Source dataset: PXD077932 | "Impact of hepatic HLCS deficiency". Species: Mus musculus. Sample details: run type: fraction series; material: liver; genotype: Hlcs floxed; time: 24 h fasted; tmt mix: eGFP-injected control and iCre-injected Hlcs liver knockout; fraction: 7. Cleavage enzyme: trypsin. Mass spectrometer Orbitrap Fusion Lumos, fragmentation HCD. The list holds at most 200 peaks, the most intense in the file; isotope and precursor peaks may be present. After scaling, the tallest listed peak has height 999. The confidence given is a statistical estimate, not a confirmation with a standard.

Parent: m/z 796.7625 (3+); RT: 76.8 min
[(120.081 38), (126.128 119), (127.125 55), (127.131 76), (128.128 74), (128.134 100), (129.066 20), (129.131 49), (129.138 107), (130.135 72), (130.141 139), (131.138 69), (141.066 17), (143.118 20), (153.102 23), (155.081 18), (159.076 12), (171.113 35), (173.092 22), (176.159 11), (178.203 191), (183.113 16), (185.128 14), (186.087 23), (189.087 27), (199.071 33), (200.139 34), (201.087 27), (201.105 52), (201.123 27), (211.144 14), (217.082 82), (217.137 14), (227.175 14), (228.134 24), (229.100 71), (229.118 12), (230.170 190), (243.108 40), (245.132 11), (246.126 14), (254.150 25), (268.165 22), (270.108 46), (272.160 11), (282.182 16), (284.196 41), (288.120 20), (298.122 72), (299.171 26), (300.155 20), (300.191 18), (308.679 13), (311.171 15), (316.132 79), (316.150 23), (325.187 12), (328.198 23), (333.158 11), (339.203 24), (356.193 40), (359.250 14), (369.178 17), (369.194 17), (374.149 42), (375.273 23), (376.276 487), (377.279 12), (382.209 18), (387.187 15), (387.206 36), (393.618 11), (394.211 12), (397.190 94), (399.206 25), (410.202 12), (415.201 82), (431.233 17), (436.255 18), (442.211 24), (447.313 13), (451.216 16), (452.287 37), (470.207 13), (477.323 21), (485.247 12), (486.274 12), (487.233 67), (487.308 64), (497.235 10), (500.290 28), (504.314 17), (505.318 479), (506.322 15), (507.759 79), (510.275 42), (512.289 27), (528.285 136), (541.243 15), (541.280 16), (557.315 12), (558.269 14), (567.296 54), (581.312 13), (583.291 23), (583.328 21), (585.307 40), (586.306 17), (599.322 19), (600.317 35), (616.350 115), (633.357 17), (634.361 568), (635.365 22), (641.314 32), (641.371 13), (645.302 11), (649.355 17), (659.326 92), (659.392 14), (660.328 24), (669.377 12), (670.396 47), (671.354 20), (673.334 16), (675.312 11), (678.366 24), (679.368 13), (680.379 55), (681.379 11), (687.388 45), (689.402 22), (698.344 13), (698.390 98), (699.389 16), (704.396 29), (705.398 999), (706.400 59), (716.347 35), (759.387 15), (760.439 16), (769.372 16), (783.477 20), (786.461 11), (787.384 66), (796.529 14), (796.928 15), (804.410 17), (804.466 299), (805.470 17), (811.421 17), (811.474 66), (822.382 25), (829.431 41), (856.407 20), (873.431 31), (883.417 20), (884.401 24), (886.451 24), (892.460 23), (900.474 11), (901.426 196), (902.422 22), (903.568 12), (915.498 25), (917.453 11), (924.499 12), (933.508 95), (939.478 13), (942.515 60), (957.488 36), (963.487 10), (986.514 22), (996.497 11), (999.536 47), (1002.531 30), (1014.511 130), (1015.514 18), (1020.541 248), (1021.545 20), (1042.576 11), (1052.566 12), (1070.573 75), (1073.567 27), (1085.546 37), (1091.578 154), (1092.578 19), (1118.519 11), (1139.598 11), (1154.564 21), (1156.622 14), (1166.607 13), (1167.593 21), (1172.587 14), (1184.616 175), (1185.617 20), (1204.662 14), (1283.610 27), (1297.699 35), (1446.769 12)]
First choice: LGIPMSVLMGANIASEVAEEK[TMT6plex]
Confidence in the match: 99%
Formula: C101[13C]4H179N24[15N]O33S2 | Calculated mass: 2387.2643 Da | Explained intensity: 74% | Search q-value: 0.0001 | Protein match: Glycerol-3-phosphate dehydrogenase [NAD(+)], cytoplasmic (Gpd1, P13707) | Protein positions: 140-160 | Protein's organism: Mus musculus | Precursor neutral mass: 2387.266 Da | Order not fixed by the main ion series: L1-G2, P4-M5
Identified fragments: 126.128: reporter, 127.125: reporter, 127.131: reporter, 128.128: reporter, 128.134: reporter, 129.066: internal GA, 129.131: reporter, 129.138: reporter, 130.135: reporter, 130.141: reporter, 131.138: reporter, 141.066: internal AS-H2O, 143.118: a2, 153.102: b2-H2O, 159.076: internal AS, 171.113: b2, 173.092: internal AE-CO, 185.128: internal IA, 186.087: internal AN, 189.087: internal SE-CO, 199.071: internal SE-H2O, 200.139: internal NI-CO, 201.087: internal AE, 201.105: internal PM-CO, 201.123: internal EV-CO, 211.144: internal IP, 217.082: internal SE, 217.137: internal LM-CO, 228.134: internal NI, 229.100: internal PM, 229.118: internal EV, 230.170: cleaved tag, 243.108: internal GAN, 245.132: internal LM, 254.150: internal IAS-H2O, 268.165: internal GIP, 270.108: internal ASE-H2O, 272.160: internal IAS, 282.182: internal SVL-H2O, 284.196: b3, 288.120: internal ASE, 298.122: internal PMS-H2O, 299.171: internal ANI, 300.155: internal EVA, 300.191: internal SVL, 308.679: y3-H2O^2, 316.132: internal PMS, 316.150: internal SEV, 356.193: internal GANI, 359.250: y1-NH3, 374.149: internal MGAN, 376.276: y1, 377.279: y1+i, 387.187: internal ASEV, 399.206: internal GIPM, 415.201: internal PMSV, 431.233: internal MSVL, 487.308: y2-H2O, 505.318: y2, 506.322: y2+i, 512.289: b5, 528.285: internal PMSVL, 581.312: b6-H2O, 599.322: b6, 616.350: y3-H2O, 634.361: y3, 635.365: y3+i, 659.326: internal PMSVLM, 660.328: internal PMSVLM+i, 670.396: a7, 680.379: b7-H2O, 681.379: b7-H2O+i, 687.388: y4-H2O, 698.390: b7, 699.389: b7+i, 705.398: y4, 706.400: y4+i, 783.477: a8, 786.461: y5-H2O, 804.466: y5, 805.470: y5+i, 811.474: b8, 915.498: y6-H2O, 924.499: b9-H2O, 933.508: y6, 942.515: b9, 999.536: b10, 1002.531: y7-H2O, 1020.541: y7, 1021.545: y7+i, 1042.576: a11, 1052.566: b11-H2O, 1070.573: b11, 1073.567: y8-H2O, 1091.578: y8, 1092.578: y8+i, 1156.622: a12, 1166.607: b12-H2O, 1167.593: b12-NH3, 1184.616: b12, 1185.617: b12+i, 1204.662: y9, 1297.699: b13, 1446.769: y12